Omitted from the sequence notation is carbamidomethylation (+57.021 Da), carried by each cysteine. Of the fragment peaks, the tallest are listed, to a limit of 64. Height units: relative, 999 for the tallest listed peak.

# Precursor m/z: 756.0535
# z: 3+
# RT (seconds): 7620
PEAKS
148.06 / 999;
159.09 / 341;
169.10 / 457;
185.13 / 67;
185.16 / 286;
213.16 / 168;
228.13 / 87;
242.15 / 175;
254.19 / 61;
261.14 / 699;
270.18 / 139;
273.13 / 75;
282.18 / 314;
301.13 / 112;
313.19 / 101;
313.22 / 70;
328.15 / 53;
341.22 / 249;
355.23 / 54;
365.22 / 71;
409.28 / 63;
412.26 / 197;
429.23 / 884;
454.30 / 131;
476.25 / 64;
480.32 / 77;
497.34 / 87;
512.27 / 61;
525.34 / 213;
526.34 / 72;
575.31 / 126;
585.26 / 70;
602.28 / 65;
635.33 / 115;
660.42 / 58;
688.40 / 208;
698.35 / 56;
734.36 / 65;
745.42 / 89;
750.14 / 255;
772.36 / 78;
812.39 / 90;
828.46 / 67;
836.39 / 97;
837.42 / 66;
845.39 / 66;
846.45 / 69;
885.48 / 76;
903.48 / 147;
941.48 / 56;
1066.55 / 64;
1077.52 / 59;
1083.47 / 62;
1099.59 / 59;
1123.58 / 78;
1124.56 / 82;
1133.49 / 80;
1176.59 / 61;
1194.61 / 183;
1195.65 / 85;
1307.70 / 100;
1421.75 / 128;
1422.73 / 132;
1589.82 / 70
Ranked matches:
1) VIGALAYGTGYGALNWTEPALE: secure
Precursor error: +3.1 ppm
Bonds covered: 16 of 21
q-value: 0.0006
Observed mass: 2265.139 Da
Termini: one end was not made by the enzyme
Peak labels: 148.06 [y_1+], 261.14 [y_2+], 429.23 [y_4+], 845.39 [y_7+], 213.16 [b_2+], 270.18 [b_3+], 341.22 [b_4+], 454.30 [b_5+], 525.34 [b_6+], 688.40 [b_7+], 745.42 [b_8+], 903.48 [b_10+], 1066.55 [b_11+], 1123.58 [b_12+], 1194.61 [b_13+], 1307.70 [b_14+], 1421.75 [b_15+], 828.46 [b_9-H2O+], 885.48 [b_10-H2O+], 1589.82 [b_16-H2O+], 185.16 [a_2+], 313.22 [a_4+], 497.34 [a_6+], 169.10 [PA internal], 185.13 [AL internal], 228.13 [LN internal], 242.15 [IGA internal], 273.13 [NW-CO internal], 282.18 [PAL internal], 301.13 [NW internal], 313.19 [GALA internal], 328.15 [TEP internal], 355.23 [IGAL internal], 159.09 [immonium W]

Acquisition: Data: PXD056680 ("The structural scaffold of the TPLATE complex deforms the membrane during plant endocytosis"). Sample: Arabidopsis thaliana. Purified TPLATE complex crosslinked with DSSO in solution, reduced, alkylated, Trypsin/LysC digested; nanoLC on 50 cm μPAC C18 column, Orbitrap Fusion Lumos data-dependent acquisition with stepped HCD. The enzyme used for digestion was trypsin.